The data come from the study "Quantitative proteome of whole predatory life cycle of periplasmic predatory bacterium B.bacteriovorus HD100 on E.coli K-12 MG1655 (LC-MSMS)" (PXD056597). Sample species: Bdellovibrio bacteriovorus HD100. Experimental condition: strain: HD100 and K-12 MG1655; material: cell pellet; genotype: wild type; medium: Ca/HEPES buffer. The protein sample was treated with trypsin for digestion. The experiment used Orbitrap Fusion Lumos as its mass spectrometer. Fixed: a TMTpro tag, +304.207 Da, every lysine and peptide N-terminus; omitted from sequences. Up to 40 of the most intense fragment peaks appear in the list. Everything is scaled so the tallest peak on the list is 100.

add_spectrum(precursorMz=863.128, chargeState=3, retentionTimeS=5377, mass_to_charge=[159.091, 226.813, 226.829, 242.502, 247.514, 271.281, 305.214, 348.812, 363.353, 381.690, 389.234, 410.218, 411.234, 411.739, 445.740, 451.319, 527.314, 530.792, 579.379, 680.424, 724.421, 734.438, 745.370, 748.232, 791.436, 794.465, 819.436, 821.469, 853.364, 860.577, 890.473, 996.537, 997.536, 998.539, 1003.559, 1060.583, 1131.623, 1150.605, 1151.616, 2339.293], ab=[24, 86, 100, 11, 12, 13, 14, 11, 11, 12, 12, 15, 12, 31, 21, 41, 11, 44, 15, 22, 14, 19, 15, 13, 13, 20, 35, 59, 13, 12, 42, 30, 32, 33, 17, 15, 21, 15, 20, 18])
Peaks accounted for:
451.319,y1
579.379,y2
680.424,y3
794.465,y4
819.436,b4
890.473,b5
1003.559,b6
1060.583,b7
1131.623,b8
791.436,a4
305.214,tag ion
What it could be: {"FFGYALGAVEGETFNTQK": "99%"}
PTMs: only the fixed ones
Chemical formula: C108[13C]14H181N23[15N]4O34
Share of listed intensity explained: 26%
Backbone bonds with an ion: 9 of 17
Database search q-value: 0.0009
Protein match: DNA ligase (ligA, Q6MRL9)
Residues: 238-255
Precursor neutral mass: 2586.362 Da
Further peaks fit a co-eluting peptide: NTTLFDPGWWQLPGSEK, charge 3, m/z 862.13; its peaks: y4 724.421, b4 734.438, y5 821.469, b6 996.537, b8 1150.605